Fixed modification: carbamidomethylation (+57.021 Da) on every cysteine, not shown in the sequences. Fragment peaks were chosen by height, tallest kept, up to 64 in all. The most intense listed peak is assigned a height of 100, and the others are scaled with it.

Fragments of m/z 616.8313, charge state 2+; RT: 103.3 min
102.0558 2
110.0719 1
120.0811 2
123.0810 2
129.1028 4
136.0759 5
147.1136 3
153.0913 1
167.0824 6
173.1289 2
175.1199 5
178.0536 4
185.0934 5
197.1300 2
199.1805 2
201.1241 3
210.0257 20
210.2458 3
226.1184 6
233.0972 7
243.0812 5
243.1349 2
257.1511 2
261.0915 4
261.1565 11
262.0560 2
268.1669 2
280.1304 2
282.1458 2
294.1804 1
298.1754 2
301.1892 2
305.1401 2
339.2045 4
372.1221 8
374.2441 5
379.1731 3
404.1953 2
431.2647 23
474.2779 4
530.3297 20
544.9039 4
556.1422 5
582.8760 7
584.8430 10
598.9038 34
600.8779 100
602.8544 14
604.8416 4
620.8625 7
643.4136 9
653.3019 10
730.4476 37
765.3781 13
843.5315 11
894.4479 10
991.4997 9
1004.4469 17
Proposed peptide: EMELSLVGLNK
Chance of being right: 99%
Mods: none | Intensity explained: 31% | Bonds covered: 9 of 10 | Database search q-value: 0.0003 | Protein: Uncharacterized protein (CHLRE_17g708250v5, A8IR89) | Organism: Chlamydomonas reinhardtii | Measured neutral mass: 1231.648 Da | Order not fixed by the main ion series: E1-M2
Peak assignments:
* 147.1136 = y1
* 261.1565 = y2
* 374.2441 = y3
* 431.2647 = y4
* 530.3297 = y5
* 643.4136 = y6
* 730.4476 = y7
* 843.5315 = y8
* 261.0915 = b2
* 129.1028 = y1-18
* 257.1511 = y5-17^2
* 243.0812 = b2-18
* 372.1221 = b3-18
* 102.0558 = a1
* 233.0972 = a2

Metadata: This one is from Chlamydomonas reinhardtii. Sample conditions: material: isolated lipid droplets; treatment: nitrogen starvation; genotype: abhd1-2 knockout. The enzyme used for digestion was trypsin. The mass spectrometer used for acquisition was Q Exactive HF.